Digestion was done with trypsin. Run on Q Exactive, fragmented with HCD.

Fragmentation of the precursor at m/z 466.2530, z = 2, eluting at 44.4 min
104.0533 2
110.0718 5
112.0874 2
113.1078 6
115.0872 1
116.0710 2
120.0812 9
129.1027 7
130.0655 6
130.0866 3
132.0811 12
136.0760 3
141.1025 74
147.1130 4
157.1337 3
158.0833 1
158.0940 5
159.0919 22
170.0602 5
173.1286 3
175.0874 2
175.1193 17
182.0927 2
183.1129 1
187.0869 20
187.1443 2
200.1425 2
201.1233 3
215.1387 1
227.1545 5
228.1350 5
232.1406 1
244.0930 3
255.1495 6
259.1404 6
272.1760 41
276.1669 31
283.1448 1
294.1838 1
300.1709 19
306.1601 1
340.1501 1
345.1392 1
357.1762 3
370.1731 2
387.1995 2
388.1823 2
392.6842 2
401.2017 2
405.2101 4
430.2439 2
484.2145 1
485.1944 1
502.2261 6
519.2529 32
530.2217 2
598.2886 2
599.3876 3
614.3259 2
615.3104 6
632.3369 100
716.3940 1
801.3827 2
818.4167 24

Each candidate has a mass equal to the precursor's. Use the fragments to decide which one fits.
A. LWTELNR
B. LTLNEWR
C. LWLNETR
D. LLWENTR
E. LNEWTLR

C, that is, LWLNETR. The counts of b and y ions that match are 4 for A, 3 for B, 7 for C, 4 for D and 4 for E.

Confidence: very strong
Peak identities:
- y5, 632.34
- a2, 272.18
- y4, 519.25
- y2, 276.17
- y6, 818.42
- imm W, 159.09
- b2, 300.17
- y1, 175.12
- y2-NH3, 259.14
- y4-NH3, 502.23
- y5-NH3, 615.31
- y1-NH3, 158.09
- internal LN, 228.14
- y3, 405.21
- internal NE, 244.09
- internal LNE, 357.18
- imm R-NH3, 112.09
- y3-H2O, 387.20
- y3-NH3, 388.18
- y5-H2O, 614.33
- y6-NH3, 801.38
- y6-NH3^2+, 401.20
- internal NET, 345.14